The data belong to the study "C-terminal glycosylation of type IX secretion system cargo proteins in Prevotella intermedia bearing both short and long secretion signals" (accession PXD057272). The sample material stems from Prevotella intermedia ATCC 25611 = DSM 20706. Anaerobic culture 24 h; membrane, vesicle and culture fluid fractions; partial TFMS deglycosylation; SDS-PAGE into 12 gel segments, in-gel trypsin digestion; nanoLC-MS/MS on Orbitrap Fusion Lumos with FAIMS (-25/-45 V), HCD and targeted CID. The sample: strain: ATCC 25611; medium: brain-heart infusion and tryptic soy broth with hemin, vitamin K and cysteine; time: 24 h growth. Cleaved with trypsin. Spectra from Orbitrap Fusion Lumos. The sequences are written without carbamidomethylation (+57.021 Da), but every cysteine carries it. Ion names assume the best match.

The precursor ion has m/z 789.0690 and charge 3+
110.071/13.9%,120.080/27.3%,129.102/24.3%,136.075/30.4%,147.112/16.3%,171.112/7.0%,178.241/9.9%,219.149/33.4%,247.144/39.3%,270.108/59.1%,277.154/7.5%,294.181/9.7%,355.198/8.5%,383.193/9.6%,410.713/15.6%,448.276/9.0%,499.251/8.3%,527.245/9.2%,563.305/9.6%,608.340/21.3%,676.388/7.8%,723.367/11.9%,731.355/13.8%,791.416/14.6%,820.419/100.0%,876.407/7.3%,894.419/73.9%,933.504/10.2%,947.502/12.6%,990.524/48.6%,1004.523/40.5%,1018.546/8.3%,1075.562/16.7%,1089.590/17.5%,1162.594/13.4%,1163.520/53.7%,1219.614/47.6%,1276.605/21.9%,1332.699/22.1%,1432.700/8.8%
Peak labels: {"y1 +K": 147.11, "y2 +F": 294.18, "y6": 608.34, "y7 +D": 723.37, "y8 +P": 820.42, "y8^2+": 410.71, "y9 +L": 933.50, "y10 +G": 990.52, "y11 +V": 1089.59, "b7": 731.36, "b8 +Y": 894.42, "b11 +PGD": 1163.52, "b12 +I": 1276.61, "b14 +VG": 1432.70, "y1-H2O": 129.10, "y2-NH3": 277.15, "b8-H2O": 876.41, "GL internal": 171.11, "PGD internal": 270.11, "PGDI internal": 383.19, "PDTGGV internal": 527.25, "imm. F": 120.08, "imm. Y": 136.08}
Top candidate: KSTVDEAYPGDIVGLPDTGGVFK
Assignment confidence: 99%
Modifications: none
Chemical formula: C106H165N25O36
Calculated monoisotopic mass: 2364.1849 Da
Mass error: +0.1 ppm
Bonds covered: 11 of 22
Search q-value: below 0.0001
Species: Prevotella intermedia
Observed mass: 2364.185 Da
Order not fixed by the main ion series: K1-A7, P9-D11, T18-V21
Further peaks fit a co-eluting peptide: FVIGSAGGVDIDSTLK/2 at m/z 789.92, with b2 247.14, y4 448.28, y5 563.31, y6 676.39, y7 791.42, y9 947.50, y10 1004.52, y11 1075.56, y12 1162.59, y13 1219.61, y14 1332.70